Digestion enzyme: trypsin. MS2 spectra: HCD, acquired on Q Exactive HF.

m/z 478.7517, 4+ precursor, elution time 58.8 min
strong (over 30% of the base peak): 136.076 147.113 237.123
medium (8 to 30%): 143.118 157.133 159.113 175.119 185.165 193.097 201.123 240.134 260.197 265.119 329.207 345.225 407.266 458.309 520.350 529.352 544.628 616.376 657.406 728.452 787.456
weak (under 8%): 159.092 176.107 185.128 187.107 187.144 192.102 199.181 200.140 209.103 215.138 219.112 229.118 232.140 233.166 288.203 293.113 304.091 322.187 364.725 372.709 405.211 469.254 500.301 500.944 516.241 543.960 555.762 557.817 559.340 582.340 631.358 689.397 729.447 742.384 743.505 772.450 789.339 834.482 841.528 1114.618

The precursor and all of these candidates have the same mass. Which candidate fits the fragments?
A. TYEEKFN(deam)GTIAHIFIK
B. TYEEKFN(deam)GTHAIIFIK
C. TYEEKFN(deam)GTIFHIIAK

TYEEKFN(deam)GTIAHIFIK, choice A.

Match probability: 98%
Peak assignments:
- immonium Y, 136.076
- y1, 147.113
- internal-IA-CO, 157.133
- internal-IA, 185.128
- internal-TI-CO, 187.144
- internal-AH, 209.103
- internal-TI, 215.138
- a2, 237.123
- y2, 260.197
- b2, 265.119
- internal-YE, 293.113
- internal-IAH, 322.187
- y5++, 329.207
- y6++, 364.725
- internal-EKF, 405.211
- y3, 407.266
- internal-AHIF, 469.254
- y9++, 500.301
- y4, 520.350
- y10++, 557.817
- y11++, 631.358
- y5, 657.406
- y6, 728.452
- y7, 841.528
- y10, 1114.618